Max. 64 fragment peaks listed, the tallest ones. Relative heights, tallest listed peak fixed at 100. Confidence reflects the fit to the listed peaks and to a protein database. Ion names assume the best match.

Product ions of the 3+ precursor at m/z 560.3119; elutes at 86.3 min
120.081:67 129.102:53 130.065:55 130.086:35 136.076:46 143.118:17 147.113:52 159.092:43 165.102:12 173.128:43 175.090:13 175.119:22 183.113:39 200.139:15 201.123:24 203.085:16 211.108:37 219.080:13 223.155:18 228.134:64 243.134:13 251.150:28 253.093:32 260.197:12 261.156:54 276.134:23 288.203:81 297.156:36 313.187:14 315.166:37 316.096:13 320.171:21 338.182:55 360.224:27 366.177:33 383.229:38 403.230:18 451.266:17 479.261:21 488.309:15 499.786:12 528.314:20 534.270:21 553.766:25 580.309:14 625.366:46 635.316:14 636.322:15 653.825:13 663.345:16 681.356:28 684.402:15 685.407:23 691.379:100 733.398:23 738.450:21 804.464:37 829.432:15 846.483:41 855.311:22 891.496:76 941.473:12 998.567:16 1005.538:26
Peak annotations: 147.113: y1 +K; 260.197: y2 +L; 488.309: y4 +DI; 625.366: y5 +H; 313.187: y5++; 738.450: y6 +I; 998.567: y8 +PY; 499.786: y8++; 201.123: b2 +SL; 338.182: b3 +H; 451.266: b4 +I; 580.309: b5 +E; 681.356: b6 +T; 941.473: b8 +PY; 653.825: b11++ +IHD; 129.102: y1-H2O; 130.086: y1-NH3; 183.113: b2-H2O; 320.171: b3-H2O; 663.345: b6-H2O; 173.128: a2; 366.177: internal-IHD; 479.261: internal-IHDI; 136.076: imm Y
Rank 1: SLHIETPYIHDILK
Reliability: 0.99
Matched intensity: 34%
Neutral mass: 1677.914 Da
Order taken from the database: S1-L2, P7-Y8
Looks chimeric with: LNSLMSLVNK (2+, m/z 559.82): 228.134: b2; 261.156: y2; 315.166: b3; 360.224: y3; 691.379: y6; 804.464: y7; 891.496: y8; 1005.538: y9

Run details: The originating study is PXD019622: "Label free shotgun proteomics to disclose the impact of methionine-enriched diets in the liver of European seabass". The sample comes from Dicentrarchus labrax. enzyme=trypsin. What were the spectra measured on? Q Exactive.